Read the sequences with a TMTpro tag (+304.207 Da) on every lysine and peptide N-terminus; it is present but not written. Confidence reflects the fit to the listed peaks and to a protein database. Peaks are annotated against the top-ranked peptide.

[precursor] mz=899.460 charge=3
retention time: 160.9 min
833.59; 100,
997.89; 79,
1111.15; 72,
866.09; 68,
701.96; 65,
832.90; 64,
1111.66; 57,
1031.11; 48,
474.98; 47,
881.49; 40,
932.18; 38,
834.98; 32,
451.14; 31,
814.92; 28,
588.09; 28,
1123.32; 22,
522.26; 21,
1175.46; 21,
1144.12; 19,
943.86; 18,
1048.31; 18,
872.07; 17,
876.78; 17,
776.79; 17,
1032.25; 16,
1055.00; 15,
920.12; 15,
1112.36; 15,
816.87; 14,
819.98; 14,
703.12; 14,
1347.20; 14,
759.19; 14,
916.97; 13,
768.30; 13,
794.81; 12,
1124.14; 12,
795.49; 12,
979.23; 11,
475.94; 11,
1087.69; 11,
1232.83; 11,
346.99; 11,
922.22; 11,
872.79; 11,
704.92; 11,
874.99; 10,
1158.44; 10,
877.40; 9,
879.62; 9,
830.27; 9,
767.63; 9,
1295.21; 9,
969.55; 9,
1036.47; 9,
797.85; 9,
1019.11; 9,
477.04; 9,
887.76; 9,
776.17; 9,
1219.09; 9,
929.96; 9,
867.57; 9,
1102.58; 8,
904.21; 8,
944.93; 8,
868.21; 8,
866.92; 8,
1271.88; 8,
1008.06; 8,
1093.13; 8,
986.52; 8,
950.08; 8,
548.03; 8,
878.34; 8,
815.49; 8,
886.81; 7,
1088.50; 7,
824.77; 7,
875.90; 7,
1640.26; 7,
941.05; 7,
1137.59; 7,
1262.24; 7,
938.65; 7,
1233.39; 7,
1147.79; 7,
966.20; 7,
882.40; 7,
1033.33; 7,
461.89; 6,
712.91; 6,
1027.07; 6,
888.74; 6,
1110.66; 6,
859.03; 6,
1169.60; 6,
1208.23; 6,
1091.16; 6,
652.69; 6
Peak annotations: b12++ (833.59) | b15++ (997.89) | b17++ (1111.15) | y6+ (701.96) | y9+ (1031.11) | y4+ (474.98) | b14-H2O++ (932.18) | y5+ (588.09) | b7+ (1123.32) | b18++ (1175.46) | y10+ (1144.12) | b13++ (876.78) | b11++ (776.79) | y9+ isotope (1032.25) | b16++ (1055.00) | y6+ isotope (703.12) | b4+ (759.19) | b7+ isotope (1124.14) | y4+ isotope (475.94) | b19++ (1232.83) | y3+ (346.99) | b5+ (922.22) | b11-H2O++ (767.63) | b9+ (1295.21) | y17++ (969.55) | b6+ (1036.47) | y16++ (887.76) | b5-H2O+ (904.21) | b14++ (941.05) | b10++ (712.91)
Putative IDs:
1) LVEIYNSGDEQISELNIQDGR: 0.99
Molecular formula: C109[13C]7H187N29[15N]2O42
Neutral mass: 2695.358 Da

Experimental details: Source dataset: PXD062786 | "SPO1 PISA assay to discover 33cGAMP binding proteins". Sample from Bacillus phage SPO1. Recorded for this sample: material: phage-infected cell lysate; extract: soluble protein after heat treatment (PISA); multiplexed conditions: buffer control, 3′3′-cGAMP 200 µM, 3′3′-cGG 200 µM; heat gradient 48–58 °C. Digestion was done with trypsin. These are CID spectra acquired on Orbitrap Eclipse. Fragment masses are of low resolution, good to about 0.5 m/z.